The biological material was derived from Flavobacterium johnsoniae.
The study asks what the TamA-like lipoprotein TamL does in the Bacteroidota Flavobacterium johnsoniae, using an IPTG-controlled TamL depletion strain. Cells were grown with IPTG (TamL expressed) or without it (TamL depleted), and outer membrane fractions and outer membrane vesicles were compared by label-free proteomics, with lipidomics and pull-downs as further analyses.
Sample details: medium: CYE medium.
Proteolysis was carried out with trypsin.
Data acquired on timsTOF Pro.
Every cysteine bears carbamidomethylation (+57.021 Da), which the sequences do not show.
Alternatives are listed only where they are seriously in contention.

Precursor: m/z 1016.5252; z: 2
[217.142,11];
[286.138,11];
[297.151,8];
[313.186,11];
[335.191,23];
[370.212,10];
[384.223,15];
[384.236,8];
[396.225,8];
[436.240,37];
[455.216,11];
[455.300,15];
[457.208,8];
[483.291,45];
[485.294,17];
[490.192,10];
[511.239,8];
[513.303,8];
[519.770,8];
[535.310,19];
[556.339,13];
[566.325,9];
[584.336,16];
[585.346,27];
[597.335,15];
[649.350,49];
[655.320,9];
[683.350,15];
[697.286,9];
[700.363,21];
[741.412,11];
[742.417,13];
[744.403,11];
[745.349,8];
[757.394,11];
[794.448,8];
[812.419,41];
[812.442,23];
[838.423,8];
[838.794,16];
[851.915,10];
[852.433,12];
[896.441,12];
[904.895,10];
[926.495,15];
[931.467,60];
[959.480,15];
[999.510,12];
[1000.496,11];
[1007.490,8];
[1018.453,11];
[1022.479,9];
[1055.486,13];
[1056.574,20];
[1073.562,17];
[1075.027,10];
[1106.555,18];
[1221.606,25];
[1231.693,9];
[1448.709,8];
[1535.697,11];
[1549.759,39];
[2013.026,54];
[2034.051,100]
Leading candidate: AVAAGLTDINFFYNVTTSK
How sure: near certain
Mods: none; Elemental formula: C93H142N22O29; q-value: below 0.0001; Taxon: Flavobacterium johnsoniae; Observed mass: 2031.036 Da; Order not shown by the fragments: A1-V2, D8-I9, T17-K19
Fragment annotation: 335.191 -> y3 +TSK, 436.240 -> y4 +T, 535.310 -> y5 +V, 649.350 -> y6 +N, 812.419 -> y7 +Y, 959.480 -> y8 +F, 1106.555 -> y9 +F, 1448.709 -> y12 +DIN, 1549.759 -> y13 +T, 931.467 -> y17^2, 313.186 -> b4, 370.212 -> b5 +G, 483.291 -> b6 +L, 584.336 -> b7 +T, 812.442 -> b9 +DI, 926.495 -> b10 +N, 1073.562 -> b11 +F, 851.915 -> y15-17^2, 566.325 -> b7-18, 794.448 -> b9-18, 455.300 -> a6